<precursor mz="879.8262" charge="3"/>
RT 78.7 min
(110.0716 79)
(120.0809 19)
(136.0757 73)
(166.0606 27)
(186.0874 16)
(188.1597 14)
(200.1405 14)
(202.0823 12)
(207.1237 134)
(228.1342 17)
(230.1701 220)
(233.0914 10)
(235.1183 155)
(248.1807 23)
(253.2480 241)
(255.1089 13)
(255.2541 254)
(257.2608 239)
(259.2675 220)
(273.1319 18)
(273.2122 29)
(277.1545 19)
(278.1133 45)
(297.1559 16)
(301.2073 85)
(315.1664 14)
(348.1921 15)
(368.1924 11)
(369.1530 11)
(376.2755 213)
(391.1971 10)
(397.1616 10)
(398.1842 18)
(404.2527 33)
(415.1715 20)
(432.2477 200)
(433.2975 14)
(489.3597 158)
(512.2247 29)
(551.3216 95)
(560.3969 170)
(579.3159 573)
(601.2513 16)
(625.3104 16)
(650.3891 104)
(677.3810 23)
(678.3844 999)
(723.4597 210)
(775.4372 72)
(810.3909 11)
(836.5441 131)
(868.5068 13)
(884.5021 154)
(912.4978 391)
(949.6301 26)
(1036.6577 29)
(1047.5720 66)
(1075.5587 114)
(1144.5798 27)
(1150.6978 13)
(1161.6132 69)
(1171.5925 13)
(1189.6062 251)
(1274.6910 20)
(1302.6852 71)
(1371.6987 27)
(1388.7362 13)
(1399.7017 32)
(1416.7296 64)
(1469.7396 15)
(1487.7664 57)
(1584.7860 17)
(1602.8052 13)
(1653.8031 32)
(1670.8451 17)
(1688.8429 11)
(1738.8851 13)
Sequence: [+229.1629]-AMFVPHYNLNANSIIYALK[+229.1629], probability 99%
Formula: C118[13C]8H195N27[15N]2O30S
Mass error: +0.5 ppm
Termini: one end was not made by the enzyme
Residues whose order the peaks leave open: none
Fragment annotation:
imm(H): 110.0716
imm(F): 120.0809
imm(Y): 136.0757
int(NA): 186.0874
int(NL-CO): 200.1405
int(NS): 202.0823
int(PH-CO): 207.1237
int(NL): 228.1342
cleaved tag: 230.1701
int(PH): 235.1183
a1: 273.2122
int(IY): 277.1545
int(YN): 278.1133
int(NSI-H2O): 297.1559
b1: 301.2073
int(NSI): 315.1664
int(IYA): 348.1921
y1: 376.2755
int(YNL): 391.1971
int(PHY): 398.1842
a2: 404.2527
int(HYN): 415.1715
b2: 432.2477
y2: 489.3597
int(PHYN): 512.2247
a3: 551.3216
y3: 560.3969
b3: 579.3159
int(PHYNL): 625.3104
a4: 650.3891
b4: 678.3844
y4: 723.4597
b5: 775.4372
y5: 836.5441
a6: 884.5021
b6: 912.4978
y6: 949.6301
y7: 1036.6577
b7: 1075.5587
y8: 1150.6978
a8: 1161.6132
b8-H2O: 1171.5925
b8: 1189.6062
a9: 1274.6910
b9: 1302.6852
a10: 1388.7362
b10-NH3: 1399.7017
b10: 1416.7296
b11: 1487.7664
b12-NH3: 1584.7860
b13-H2O: 1670.8451
b13: 1688.8429

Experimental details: Taxonomy: Lathyrus oleraceus subsp. oleraceus. Protease: trypsin. The instrument was Q Exactive.